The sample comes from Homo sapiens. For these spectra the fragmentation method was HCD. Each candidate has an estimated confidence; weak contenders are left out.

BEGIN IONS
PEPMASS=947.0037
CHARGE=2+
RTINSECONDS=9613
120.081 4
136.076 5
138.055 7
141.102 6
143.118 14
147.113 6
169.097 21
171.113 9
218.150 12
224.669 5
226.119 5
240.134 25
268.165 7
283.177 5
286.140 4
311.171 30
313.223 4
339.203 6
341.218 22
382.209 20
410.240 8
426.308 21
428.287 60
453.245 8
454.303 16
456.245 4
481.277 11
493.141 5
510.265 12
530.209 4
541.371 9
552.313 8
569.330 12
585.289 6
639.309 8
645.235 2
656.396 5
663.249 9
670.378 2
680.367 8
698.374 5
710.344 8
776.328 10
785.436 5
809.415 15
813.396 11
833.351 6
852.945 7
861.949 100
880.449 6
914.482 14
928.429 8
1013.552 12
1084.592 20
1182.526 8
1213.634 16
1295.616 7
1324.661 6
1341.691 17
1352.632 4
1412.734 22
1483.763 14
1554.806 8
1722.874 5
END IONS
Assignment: AVPAAAAQEAVEEDIPIAK (almost certain)
Mods: none; Elemental formula: C83H137N21O29; Explained intensity: 71%; Backbone bonds with an ion: 16 of 18; Source protein: Large ribosomal subunit protein bL12m (MRPL12, P52815); Position in protein: 107-125; Order not fixed by the main ion series: A1-V2, P16-I17
Explained peaks: int(PA-CO) (141.10), a2 (143.12), y1 (147.11), int(PA) (169.10), b2 (171.11), y2 (218.15), int(PAA) (240.13), b3 (268.17), int(PAAA) (311.17), y3-H2O (313.22), b4 (339.20), int(PAAAA) (382.21), b5 (410.24), y4 (428.29), b6 (481.28), int(PAAAAQ) (510.27), y5 (541.37), b7 (552.31), y6 (656.40), b8 (680.37), y7 (785.44), b9 (809.42), y17-H2O 2+ (852.95), y17 2+ (861.95), b10 (880.45), y8 (914.48), y9 (1013.55), y10 (1084.59), y11 (1213.63), y12-NH3 (1324.66), y12 (1341.69), b14 (1352.63), y13 (1412.73), y14 (1483.76), y15 (1554.81)